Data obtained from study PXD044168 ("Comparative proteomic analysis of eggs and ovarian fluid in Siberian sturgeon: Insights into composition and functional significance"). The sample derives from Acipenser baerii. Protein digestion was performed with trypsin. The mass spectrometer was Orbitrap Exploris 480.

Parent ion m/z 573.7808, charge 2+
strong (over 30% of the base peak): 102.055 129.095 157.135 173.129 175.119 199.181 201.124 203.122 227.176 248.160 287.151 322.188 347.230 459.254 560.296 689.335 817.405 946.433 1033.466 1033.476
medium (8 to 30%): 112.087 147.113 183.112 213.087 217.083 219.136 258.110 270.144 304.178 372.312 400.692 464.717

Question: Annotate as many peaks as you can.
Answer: 175.12 y1+ +R, 322.19 y2+ +F, 459.25 y3+ +H, 560.30 y4+ +T, 689.34 y5+ +E, 817.41 y6+ +Q, 946.43 y7+ +E, 1033.47 y8+ +S, 201.12 b2+ +LS, 304.18 y2-H2O+, 400.69 y6-NH3++, 464.72 y7-H2O++, 183.11 b2-H2O+, 173.13 a2+, 217.08 SE internal, 258.11 EQ internal, 102.06 imm(E), 112.09 imm(R-NH3)

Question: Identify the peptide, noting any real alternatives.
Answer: {"LSEQETHFR": "99%"}

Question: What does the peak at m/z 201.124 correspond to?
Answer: That peak, m/z 201.124, is b2+: the first 2 residues (LS), charge 1+.

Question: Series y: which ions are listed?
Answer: y1, y2, y3, y4, y5, y6, y7 and y8.

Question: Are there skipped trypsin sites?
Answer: No site was missed.

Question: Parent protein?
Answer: MICOS complex subunit MIC60 (EOD39_4809, A0A444UGM6, Acipenser ruthenus), residues 204 to 212 (not unique: other genes encoding it, 1).